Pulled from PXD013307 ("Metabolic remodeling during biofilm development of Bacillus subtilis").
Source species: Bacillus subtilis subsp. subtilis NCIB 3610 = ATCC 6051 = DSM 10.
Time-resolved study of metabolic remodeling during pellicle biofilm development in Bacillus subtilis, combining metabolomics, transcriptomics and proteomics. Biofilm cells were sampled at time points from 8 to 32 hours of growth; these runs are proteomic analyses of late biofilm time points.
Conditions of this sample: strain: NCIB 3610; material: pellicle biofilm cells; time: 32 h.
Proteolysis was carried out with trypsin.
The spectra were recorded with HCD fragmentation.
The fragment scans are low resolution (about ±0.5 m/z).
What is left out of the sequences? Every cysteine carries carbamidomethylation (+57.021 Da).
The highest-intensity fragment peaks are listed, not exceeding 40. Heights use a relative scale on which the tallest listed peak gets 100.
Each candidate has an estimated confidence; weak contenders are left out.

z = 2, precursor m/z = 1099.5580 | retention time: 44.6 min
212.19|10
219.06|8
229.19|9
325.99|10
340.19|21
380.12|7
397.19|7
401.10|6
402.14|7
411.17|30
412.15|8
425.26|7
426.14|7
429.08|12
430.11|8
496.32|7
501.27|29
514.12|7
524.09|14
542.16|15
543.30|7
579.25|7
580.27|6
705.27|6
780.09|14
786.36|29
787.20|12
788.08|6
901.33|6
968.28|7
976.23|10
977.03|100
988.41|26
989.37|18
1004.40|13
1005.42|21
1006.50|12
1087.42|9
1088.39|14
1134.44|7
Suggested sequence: FVPNQAMSVHVSDGLDVNIR
Match confidence: strong, 90%
Modifications: none; Formula: C95H152N28O30S; Backbone bonds with an ion: 6 of 19; Species: Bacillus subtilis
Peak annotations:
212.19|10 = ?
219.06|8 = a(2)
229.19|9 = b(2)-18
325.99|10 = b(3)-18
340.19|21 = ?
380.12|7 = ?
397.19|7 = ?
401.10|6 = ?
402.14|7 = y(3)
411.17|30 = ?
412.15|8 = ?
425.26|7 = ?
426.14|7 = ?
429.08|12 = ?
430.11|8 = ?
496.32|7 = ?
501.27|29 = y(4)
514.12|7 = ?
524.09|14 = ?
542.16|15 = ?
543.30|7 = ?
579.25|7 = ?
580.27|6 = ?
705.27|6 = ?
780.09|14 = ?
786.36|29 = y(7)
787.20|12 = y(7) isotope
788.08|6 = ?
901.33|6 = y(8)
968.28|7 = ?
976.23|10 = ?
977.03|100 = ?
988.41|26 = y(9)
989.37|18 = y(9) isotope
1004.40|13 = ?
1005.42|21 = ?
1006.50|12 = ?
1087.42|9 = y(10)
1088.39|14 = ?
1134.44|7 = ?